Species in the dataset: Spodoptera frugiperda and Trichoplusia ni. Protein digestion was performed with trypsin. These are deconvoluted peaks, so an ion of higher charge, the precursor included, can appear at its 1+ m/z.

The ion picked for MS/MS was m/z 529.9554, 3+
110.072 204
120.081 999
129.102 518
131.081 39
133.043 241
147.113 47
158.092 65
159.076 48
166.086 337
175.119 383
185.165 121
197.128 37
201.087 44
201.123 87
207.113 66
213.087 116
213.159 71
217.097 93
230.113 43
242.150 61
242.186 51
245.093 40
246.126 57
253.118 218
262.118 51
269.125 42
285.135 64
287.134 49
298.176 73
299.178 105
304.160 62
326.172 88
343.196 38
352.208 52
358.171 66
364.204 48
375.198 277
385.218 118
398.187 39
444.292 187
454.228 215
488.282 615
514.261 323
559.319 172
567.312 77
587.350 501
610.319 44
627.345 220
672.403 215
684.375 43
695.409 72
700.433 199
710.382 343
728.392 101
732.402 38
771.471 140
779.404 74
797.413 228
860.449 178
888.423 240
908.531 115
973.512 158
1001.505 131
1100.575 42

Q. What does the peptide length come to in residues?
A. Its length is 13 residues.

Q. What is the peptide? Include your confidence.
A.
1. RLDELTC(+57.02)LVIAER (high, 99%)

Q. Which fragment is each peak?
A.
* 488.282 = y4
* 587.350 = y5
* 175.119 = y1
* 710.382 = b6-18
* 514.261 = b4
* 375.198 = y3
* 133.043 = Imm-C(cam)
* 888.423 = b7
* 627.345 = b5
* 700.433 = y6
* 973.512 = a8
* 1001.505 = b8
* 385.218 = b3
* 728.392 = b6
* 358.171 = y3-17
* 158.092 = y1-17
* 304.160 = y2
* 287.134 = y2-17
* 610.319 = b5-17
* 1100.575 = b9

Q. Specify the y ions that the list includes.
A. y1, y2, y3, y4, y5 and y6.

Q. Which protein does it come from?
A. WASH complex subunit 4 (LOC118281594, A0A9R0EB23, Spodoptera frugiperda), residues 496 to 508; number of other genes with the same peptide: 2.

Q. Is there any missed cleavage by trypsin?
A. 1, namely after R1.